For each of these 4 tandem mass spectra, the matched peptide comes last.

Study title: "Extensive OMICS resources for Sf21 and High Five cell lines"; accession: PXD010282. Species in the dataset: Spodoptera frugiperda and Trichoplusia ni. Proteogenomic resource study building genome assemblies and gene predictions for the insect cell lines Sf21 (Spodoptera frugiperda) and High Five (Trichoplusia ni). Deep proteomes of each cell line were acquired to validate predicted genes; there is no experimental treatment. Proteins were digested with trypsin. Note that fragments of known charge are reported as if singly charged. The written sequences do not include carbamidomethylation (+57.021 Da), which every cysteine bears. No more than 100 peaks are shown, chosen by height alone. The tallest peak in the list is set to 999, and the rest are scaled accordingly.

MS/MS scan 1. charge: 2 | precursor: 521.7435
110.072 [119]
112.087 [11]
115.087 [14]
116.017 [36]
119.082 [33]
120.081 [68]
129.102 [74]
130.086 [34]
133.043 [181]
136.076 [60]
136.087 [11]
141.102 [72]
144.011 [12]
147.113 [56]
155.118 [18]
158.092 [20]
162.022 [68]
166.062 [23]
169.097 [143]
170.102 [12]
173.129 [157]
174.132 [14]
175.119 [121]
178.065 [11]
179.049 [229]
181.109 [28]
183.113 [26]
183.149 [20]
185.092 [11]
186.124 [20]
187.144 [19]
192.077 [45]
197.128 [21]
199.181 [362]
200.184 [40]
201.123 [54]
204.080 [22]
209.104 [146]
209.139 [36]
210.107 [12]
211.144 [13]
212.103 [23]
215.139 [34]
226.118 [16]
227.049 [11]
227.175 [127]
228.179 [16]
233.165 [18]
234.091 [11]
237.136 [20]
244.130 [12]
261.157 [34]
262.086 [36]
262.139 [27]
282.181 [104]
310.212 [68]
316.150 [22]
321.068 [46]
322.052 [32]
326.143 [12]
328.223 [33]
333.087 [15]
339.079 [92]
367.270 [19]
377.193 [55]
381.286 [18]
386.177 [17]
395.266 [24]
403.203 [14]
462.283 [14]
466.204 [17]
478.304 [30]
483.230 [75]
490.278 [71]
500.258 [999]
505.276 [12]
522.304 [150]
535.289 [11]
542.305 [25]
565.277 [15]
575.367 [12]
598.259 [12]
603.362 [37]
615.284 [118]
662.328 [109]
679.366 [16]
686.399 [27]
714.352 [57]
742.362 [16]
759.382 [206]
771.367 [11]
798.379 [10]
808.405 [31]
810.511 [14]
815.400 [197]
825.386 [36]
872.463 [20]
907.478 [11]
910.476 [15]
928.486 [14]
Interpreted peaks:
| m/z | ion |
|---|---|
| 179.049 | y(1) +C |
| 339.079 | y(2) +C |
| 209.104 | b(2) +AH |
| 377.193 | b(4) +PA |
| 490.278 | b(5) +L |
| 603.362 | b(6) +L |
| 321.068 | y(2)-18 |
| 686.399 | b(7)-18 |
| 181.109 | a(2) |
| 462.283 | a(5) |
| 575.367 | a(6) |
| 110.072 | H immonium |
| 133.043 | C(cam) immonium |
| 210.107 | b(2) isotope |
Assignment: AHPALLTCC (good, 90%)
Calculated mass: 1041.4736 Da | Precursor mass error: -1.1 ppm | Matched intensity: 18% | Bonds covered: 6 of 8 | Observed mass: 1041.472 Da

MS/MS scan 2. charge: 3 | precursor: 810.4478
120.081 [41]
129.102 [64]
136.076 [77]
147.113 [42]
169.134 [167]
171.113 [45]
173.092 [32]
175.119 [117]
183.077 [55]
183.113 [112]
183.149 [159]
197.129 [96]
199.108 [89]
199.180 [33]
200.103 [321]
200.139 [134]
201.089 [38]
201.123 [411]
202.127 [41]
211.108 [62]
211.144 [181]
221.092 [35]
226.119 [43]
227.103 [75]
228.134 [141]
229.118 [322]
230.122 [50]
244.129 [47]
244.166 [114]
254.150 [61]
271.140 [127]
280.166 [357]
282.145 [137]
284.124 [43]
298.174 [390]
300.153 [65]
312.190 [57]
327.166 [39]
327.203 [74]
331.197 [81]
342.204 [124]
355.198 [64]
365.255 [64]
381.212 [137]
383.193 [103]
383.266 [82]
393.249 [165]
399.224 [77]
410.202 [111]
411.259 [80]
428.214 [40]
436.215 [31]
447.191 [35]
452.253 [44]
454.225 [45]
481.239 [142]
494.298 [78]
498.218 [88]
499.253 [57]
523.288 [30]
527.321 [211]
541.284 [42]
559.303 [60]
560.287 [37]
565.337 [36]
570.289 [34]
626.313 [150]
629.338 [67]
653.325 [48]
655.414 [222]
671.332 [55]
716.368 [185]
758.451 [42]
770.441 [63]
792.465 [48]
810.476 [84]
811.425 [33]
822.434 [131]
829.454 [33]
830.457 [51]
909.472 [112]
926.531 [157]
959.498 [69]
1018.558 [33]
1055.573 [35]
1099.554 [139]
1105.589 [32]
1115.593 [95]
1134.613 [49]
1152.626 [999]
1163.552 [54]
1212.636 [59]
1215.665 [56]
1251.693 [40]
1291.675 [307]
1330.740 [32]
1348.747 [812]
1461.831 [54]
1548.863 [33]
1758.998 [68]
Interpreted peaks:
| m/z | ion |
|---|---|
| 147.113 | y(1) +K |
| 244.166 | y(2) +P |
| 331.197 | y(3) +S |
| 527.321 | y(5) +PV |
| 655.414 | y(6) +K |
| 770.441 | y(7) +D |
| 926.531 | y(9) +GV |
| 1055.573 | y(10) +E |
| 1152.626 | y(11) +P |
| 1251.693 | y(12) +V |
| 1348.747 | y(13) +P |
| 1461.831 | y(14) +I |
| 1548.863 | y(15) +S |
| 1758.998 | y(17) +PL |
| 229.118 | b(2) +EV |
| 300.153 | b(3) +A |
| 428.214 | b(4) +Q |
| 499.253 | b(5) +A |
| 570.289 | b(6) +A |
| 671.332 | b(7) +T |
| 129.102 | y(1)-18 |
| 1134.613 | y(11)-18 |
| 1330.740 | y(13)-18 |
| 211.108 | b(2)-18 |
| 282.145 | b(3)-18 |
| 410.202 | b(4)-18 |
| 481.239 | b(5)-18 |
| 653.325 | b(7)-18 |
| 201.123 | a(2) |
| 169.134 | int(PV-28) |
| 171.113 | int(VA) |
| 173.092 | int(AT) |
| 183.149 | int(PL-28) |
| 197.129 | int(PV) |
| 199.108 | int(TP) |
| 200.103 | int(AQ) |
| 211.144 | int(PL) |
| 227.103 | int(PE) |
| 244.129 | int(DK) |
| 271.140 | int(AQA) |
| 280.166 | int(PLS-18) |
| 284.124 | int(PEG) |
| 298.174 | int(PLS) |
| 312.190 | int(TPL) |
| 381.212 | int(PVSP) |
| 383.193 | int(VPEG) |
| 399.224 | int(TPLS) |
| 411.259 | int(PLSI) |
| 498.218 | int(PEGVD) |
| 626.313 | int(PEGVDK) |
| 202.127 | a(2) isotope |
| 230.122 | b(2) isotope |
Assignment: EVAQAATPLSIPVPEGVDKPVSPK (firm, 99%)
Calculated mass: 2428.3213 Da | Precursor mass error: +0.1 ppm | Matched intensity: 68% | Bonds covered: 19 of 23 | Observed mass: 2428.322 Da

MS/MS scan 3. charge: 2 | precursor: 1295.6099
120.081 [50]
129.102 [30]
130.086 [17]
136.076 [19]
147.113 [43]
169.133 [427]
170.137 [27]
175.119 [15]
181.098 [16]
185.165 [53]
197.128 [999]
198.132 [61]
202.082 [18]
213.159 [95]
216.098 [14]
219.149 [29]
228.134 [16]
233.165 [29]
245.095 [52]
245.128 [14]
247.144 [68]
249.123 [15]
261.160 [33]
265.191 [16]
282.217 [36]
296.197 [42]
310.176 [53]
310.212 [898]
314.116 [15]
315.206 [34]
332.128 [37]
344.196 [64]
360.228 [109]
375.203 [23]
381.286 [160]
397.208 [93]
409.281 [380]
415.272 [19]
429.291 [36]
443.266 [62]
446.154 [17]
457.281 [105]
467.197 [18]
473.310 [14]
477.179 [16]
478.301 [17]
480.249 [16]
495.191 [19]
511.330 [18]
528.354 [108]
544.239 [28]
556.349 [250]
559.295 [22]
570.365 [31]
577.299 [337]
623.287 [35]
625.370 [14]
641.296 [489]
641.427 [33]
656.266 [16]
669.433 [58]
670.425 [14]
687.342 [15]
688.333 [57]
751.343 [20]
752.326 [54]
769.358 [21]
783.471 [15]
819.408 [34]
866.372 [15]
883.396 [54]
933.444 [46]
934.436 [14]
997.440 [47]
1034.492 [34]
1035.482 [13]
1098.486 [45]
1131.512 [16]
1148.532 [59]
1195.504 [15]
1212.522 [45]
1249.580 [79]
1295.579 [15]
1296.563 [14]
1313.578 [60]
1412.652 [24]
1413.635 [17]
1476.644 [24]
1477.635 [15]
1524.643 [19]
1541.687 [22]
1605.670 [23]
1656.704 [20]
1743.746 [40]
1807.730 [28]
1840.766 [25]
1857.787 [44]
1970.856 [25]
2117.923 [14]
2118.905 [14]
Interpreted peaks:
| m/z | ion |
|---|---|
| 147.113 | y(1) +K |
| 310.176 | y(2) +Y |
| 397.208 | y(3) +S |
| 544.239 | y(4) +M(ox) |
| 641.296 | y(5) +P |
| 769.358 | y(6) +Q |
| 883.396 | y(7) +N |
| 997.440 | y(8) +N |
| 1098.486 | y(9) +T |
| 1212.522 | y(10) +N |
| 1313.578 | y(11) +T |
| 1476.644 | y(12) +Y |
| 1605.670 | y(13) +E |
| 1807.730 | y(15) +SD |
| 197.128 | b(2) +PV |
| 310.212 | b(3) +I |
| 409.281 | b(4) +V |
| 556.349 | b(5) +F |
| 669.433 | b(6) +L |
| 783.471 | b(7) +N |
| 129.102 | y(1)-18 |
| 130.086 | y(1)-17 |
| 480.249 | y(4)-64 |
| 577.299 | y(5)-64 |
| 623.287 | y(5)-18 |
| 751.343 | y(6)-18 |
| 752.326 | y(6)-17 |
| 866.372 | y(7)-17 |
| 933.444 | y(8)-64 |
| 1034.492 | y(9)-64 |
| 1148.532 | y(10)-64 |
| 1195.504 | y(10)-17 |
| 1249.580 | y(11)-64 |
| 1541.687 | y(13)-64 |
| 1656.704 | y(14)-64 |
| 1743.746 | y(15)-64 |
| 1857.787 | y(16)-64 |
| 169.133 | a(2) |
| 282.217 | a(3) |
| 381.286 | a(4) |
| 528.354 | a(5) |
| 185.165 | int(VI-28) |
| 202.082 | int(NS) |
| 213.159 | int(VI) |
| 216.098 | int(TN) |
| 219.149 | int(VF-28) |
| 228.134 | int(LN) |
| 233.165 | int(FL-28) |
| 245.095 | int(PM(ox)) |
| 247.144 | int(VF) |
| 261.160 | int(FL) |
| 314.116 | int(PM(ox)S-18) |
| 332.128 | int(PM(ox)S) |
| 360.228 | int(IVF) |
| 375.203 | int(FLN) |
| 446.154 | int(NSDE) |
| 473.310 | int(IVFL) |
| 495.191 | int(PM(ox)SY) |
| 120.081 | F immonium |
| 136.076 | Y immonium |
| 170.137 | a(2) isotope |
| 198.132 | b(2) isotope |
Assignment: PVIVFLNSDEYTNTNNQPM(ox)SYK (firm, 98%)
Calculated mass: 2589.2057 Da | Precursor mass error: -0.2 ppm | Matched intensity: 86% | Bonds covered: 19 of 21 | Observed mass: 2589.205 Da

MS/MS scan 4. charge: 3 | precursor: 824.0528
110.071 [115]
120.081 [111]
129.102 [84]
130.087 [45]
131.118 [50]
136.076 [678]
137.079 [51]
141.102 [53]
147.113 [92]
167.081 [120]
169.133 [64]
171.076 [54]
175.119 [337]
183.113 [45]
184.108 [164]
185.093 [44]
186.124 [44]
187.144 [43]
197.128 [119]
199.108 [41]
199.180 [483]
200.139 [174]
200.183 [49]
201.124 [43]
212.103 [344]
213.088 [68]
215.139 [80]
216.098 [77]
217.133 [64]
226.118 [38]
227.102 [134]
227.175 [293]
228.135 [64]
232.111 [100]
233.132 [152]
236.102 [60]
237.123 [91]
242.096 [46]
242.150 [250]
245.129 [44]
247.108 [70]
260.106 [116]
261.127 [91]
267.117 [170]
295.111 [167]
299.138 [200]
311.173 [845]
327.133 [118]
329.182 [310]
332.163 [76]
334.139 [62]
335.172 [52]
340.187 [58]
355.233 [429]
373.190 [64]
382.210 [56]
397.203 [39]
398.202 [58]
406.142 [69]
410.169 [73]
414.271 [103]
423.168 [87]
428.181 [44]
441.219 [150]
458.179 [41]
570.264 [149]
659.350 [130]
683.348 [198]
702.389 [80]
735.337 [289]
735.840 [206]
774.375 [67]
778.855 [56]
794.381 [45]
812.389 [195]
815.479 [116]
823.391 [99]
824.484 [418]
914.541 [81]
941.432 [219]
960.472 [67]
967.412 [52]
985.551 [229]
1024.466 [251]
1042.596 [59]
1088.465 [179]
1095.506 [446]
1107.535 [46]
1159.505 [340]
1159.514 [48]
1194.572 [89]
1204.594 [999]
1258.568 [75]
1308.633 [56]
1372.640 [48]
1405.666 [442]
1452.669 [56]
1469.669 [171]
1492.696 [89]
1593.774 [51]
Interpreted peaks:
| m/z | ion |
|---|---|
| 175.119 | y(1) +R |
| 441.219 | y(3) +EH |
| 570.264 | y(4) +E |
| 683.348 | y(5) +L |
| 941.432 | y(7) +EE |
| 1088.465 | y(8) +M(ox) |
| 1159.505 | y(9) +A |
| 1258.568 | y(10) +V |
| 1469.669 | y(12) +PN |
| 735.337 | y(12)^2 |
| 778.855 | y(13)^2 +S |
| 227.175 | b(2) +IL |
| 355.233 | b(3) +Q |
| 1024.466 | y(8)-64 |
| 1095.506 | y(9)-64 |
| 1194.572 | y(10)-64 |
| 1405.666 | y(12)-64 |
| 1492.696 | y(13)-64 |
| 199.180 | a(2) |
| 311.173 | int(PNV) |
| 373.190 | int(LQM) |
| 382.210 | int(PNVA) |
| 398.202 | int(SPNV) |
| 410.169 | int(YYT-18) |
| 423.168 | int(QMY) |
| 428.181 | int(YYT) |
| 110.071 | H immonium |
| 136.076 | Y immonium |
| 137.079 | Y immonium isotope |
| 200.183 | a(2) isotope |
| 735.840 | y(12)^2 isotope |
Assignment: ILQMYYTSPNVAM(ox)EELEEHR picked at isotope +1 (firm, 99%)
Calculated mass: 2468.1352 Da | Matched intensity: 48% | Bonds covered: 12 of 19 | Observed mass: 2469.137 Da (M+1 peak)